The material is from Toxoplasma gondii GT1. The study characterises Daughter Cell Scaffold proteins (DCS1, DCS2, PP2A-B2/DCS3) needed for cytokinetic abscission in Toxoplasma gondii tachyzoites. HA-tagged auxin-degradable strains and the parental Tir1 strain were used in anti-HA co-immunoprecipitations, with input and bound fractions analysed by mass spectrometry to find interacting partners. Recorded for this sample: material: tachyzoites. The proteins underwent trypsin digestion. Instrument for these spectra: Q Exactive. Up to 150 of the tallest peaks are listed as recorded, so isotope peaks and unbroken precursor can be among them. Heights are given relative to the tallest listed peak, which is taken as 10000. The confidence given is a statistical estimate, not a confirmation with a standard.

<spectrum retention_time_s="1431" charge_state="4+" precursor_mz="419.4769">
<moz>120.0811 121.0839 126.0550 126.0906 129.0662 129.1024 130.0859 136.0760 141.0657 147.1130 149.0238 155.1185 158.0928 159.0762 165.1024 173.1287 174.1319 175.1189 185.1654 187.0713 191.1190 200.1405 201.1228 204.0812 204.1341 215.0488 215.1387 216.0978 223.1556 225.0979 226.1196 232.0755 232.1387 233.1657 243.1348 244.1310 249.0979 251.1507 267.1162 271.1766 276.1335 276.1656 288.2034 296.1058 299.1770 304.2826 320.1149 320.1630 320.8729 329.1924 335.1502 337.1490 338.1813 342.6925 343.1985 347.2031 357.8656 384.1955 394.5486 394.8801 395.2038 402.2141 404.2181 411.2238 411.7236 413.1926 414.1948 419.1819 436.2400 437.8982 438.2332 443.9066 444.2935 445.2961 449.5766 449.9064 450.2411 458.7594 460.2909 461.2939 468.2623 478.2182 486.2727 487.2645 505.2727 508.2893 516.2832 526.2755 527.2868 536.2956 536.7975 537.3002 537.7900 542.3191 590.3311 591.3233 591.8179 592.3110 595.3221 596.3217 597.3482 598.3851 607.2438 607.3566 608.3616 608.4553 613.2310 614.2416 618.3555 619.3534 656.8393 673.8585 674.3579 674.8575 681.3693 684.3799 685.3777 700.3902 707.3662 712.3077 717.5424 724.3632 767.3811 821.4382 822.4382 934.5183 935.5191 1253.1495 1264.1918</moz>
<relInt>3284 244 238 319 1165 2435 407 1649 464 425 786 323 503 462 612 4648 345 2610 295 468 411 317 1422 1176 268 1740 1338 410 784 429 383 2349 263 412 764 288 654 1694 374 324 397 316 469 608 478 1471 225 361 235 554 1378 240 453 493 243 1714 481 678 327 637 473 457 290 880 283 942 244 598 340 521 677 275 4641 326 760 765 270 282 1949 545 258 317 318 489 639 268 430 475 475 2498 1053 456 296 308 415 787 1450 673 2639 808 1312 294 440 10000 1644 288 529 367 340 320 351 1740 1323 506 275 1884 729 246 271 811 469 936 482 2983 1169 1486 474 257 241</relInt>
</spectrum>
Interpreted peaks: 120.0811 -> immonium F; 121.0839 -> immonium F M+1; 129.0662 -> b2; 158.0928 -> y1-NH3; 165.1024 -> y3-H2O^2; 175.1189 -> y1; 216.0978 -> b3; 276.1656 -> y2; 299.1770 -> y5^2; 329.1924 -> y3-H2O; 338.1813 -> internal LHS; 342.6925 -> y6^2; 347.2031 -> y3; 357.8656 -> y9^3; 402.2141 -> y7-H2O^2; 411.2238 -> y7^2; 411.7236 -> y7^2 M+1; 413.1926 -> internal FQH; 414.1948 -> internal FQH M+1; 449.5766 -> y11^3; 458.7594 -> y8-H2O^2; 460.2909 -> y4; 461.2939 -> y4 M+1; 487.2645 -> y12^3; 516.2832 -> y13^3; 526.2755 -> internal LFQH; 527.2868 -> y9-H2O^2; 536.2956 -> y9^2; 536.7975 -> y9^2 M+1; 537.3002 -> y9^2 M+2; 591.3233 -> y10-H2O^2; 591.8179 -> y10-NH3^2; 597.3482 -> y5; 673.8585 -> y11^2; 674.3579 -> y11^2 M+1; 674.8575 -> y11^2 M+2; 684.3799 -> y6; 685.3777 -> y6 M+1; 821.4382 -> y7; 822.4382 -> y7 M+1; 934.5183 -> y8; 935.5191 -> y8 M+1
Shortlist:
* GASLFQHLHSHLATR, 0.99
PTMs: none
Elemental formula: C74H115N25O20
Calculated monoisotopic mass: 1673.8750 Da
Error: +2.1 ppm
Bonds covered: 12 of 14
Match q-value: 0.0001
From protein: tRNA binding domain-containing protein (TGGT1_223140, S7UK62)
Order not fixed by the main ion series: G1-A2, F5-Q6
Another precursor seems to contribute: LESIYGR (2+, m/z 419.23): 232.1387 -> y2; 243.1348 -> b2; 395.2038 -> y3; 508.2893 -> y4; 595.3221 -> y5; 724.3632 -> y6